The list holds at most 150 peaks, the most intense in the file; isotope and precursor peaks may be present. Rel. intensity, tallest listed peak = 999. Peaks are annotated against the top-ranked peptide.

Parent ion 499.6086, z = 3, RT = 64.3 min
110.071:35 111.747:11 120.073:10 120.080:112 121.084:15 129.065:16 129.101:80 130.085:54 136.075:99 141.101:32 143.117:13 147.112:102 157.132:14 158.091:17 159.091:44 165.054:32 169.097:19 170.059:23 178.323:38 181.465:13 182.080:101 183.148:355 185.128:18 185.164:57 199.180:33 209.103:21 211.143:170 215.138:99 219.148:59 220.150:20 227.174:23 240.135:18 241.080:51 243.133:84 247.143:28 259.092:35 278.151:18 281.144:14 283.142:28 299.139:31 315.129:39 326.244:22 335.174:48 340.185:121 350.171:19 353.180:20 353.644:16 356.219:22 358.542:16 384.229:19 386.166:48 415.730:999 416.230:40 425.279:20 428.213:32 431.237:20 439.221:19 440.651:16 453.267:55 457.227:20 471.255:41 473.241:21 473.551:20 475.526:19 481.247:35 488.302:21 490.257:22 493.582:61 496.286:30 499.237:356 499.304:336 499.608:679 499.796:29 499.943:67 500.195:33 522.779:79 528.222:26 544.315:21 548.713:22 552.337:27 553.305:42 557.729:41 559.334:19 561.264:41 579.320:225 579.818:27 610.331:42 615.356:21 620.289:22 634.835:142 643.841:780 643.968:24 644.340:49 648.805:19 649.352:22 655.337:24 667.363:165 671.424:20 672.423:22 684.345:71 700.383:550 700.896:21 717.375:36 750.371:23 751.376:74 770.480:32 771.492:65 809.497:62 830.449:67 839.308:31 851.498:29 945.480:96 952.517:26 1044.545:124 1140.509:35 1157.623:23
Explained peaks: 415.730 y(7)++; 643.841 y(11)++; 499.608 prec+++; 700.383 y(12)++; 183.148 a(2); 579.320 y(10)++; 211.143 b(2); 667.363 b(6); 634.835 y(11)-H2O++; 1044.545 y(9); 340.185 b(3); 147.112 y(1); 215.138 LE-CO internal; 945.480 y(8); 243.133 LE internal; 129.101 y(1)-H2O; 522.779 y(9)++; 830.449 y(7); 499.943 prec+++ isotope; 453.267 b(4); 130.085 y(1)-NH3; 644.340 y(11)++ isotope; 335.174 y(3); 610.331 b(11)++; 561.264 y(5); 416.230 y(7)++ isotope; 717.375 y(6); 496.286 LRPE internal; 552.337 b(5); 579.818 y(10)++ isotope; 1157.623 y(10); 649.352 b(6)-H2O; 356.219 LEI internal; 473.241 y(8)++; 457.227 EIVD internal; 278.151 y(2)
Best candidate: PLEIVDLRPEGMK, probability 0.99
Modifications: none; Precursor error: -1.9 ppm; Order not fixed by the main ion series: P9-E10

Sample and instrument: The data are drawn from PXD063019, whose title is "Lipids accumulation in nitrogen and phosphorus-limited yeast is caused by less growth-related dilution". Species listed for the study: Yarrowia lipolytica and Rhodotorula toruloides. The sample: strain: IFO0880; material: cells; method: label-free data-dependent acquisition, Orbitrap Fusion Lumos. Proteolytic enzyme: trypsin. The technique used to fragment the peptides was HCD.